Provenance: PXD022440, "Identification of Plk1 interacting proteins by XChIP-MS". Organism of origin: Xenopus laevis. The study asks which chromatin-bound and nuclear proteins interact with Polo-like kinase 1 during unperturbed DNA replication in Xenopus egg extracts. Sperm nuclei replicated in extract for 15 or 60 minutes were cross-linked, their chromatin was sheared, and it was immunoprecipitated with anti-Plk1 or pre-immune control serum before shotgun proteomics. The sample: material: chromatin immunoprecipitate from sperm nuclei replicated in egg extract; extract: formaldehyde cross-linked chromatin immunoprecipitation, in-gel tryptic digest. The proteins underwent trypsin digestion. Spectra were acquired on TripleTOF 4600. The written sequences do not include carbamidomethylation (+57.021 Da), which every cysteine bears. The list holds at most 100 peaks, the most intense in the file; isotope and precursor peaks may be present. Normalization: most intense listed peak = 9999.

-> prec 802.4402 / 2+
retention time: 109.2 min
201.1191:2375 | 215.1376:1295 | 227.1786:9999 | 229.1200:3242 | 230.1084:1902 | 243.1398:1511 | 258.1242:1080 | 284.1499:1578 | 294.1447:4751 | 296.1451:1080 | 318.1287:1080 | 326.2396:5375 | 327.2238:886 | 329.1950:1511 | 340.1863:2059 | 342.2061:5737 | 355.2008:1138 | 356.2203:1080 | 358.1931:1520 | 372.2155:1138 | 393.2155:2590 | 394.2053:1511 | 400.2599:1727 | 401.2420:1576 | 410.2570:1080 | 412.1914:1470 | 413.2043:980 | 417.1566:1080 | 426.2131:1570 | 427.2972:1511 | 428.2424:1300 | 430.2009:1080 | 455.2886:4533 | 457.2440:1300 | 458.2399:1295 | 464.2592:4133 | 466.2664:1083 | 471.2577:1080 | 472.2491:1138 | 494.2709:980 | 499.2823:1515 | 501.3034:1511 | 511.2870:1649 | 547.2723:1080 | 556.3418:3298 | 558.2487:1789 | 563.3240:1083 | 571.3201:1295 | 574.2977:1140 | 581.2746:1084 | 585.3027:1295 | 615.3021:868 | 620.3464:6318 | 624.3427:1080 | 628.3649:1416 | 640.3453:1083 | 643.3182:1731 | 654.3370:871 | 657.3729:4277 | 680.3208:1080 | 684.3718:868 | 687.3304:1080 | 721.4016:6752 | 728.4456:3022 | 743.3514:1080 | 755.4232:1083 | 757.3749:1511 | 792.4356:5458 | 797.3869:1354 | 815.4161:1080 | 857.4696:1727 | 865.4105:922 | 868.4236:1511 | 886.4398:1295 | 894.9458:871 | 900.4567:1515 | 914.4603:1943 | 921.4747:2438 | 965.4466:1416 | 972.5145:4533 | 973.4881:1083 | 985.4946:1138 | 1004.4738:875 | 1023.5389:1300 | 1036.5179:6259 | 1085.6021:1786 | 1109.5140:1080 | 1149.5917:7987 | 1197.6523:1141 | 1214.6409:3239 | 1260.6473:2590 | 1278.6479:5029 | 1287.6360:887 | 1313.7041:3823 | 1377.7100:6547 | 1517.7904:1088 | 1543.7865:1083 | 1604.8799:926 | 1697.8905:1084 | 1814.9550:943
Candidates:
1. IIVELDEATGVAVM(+15.99)K (very strong, 99%)
Mods: oxidation on M14 | Chemical formula: C70H122N16O24S | Precursor error: +7.5 ppm | Share of listed intensity explained: 49% | Source protein: Enoyl-CoA delta isomerase 1, mitochondrial (eci1.L, Q6IR83) | Residues: 44-58 | Measured neutral mass: 1602.866 Da
Marked peaks:
| m/z | ion |
|---|---|
| 227.18 | b2 |
| 1149.59 | y11 |
| 721.40 | y7 |
| 1377.71 | y13 |
| 620.35 | y6 |
| 1036.52 | y10 |
| 342.21 | internal IVE |
| 792.44 | y8 |
| 326.24 | b3 |
| 1278.65 | y12 |
| 294.14 | y2 |
| 455.29 | b4 |
| 972.51 | y10-CH4SO |
| 464.26 | y4 |
| 1313.70 | y13-CH4SO |
| 1214.64 | y12-CH4SO |
| 393.22 | y3 |
| 1260.65 | y12-H2O |
| 921.47 | y9 |
| 400.26 | y4-CH4SO |
| 427.30 | a4 |
| 1023.54 | b10-H2O |
| 563.32 | y5 |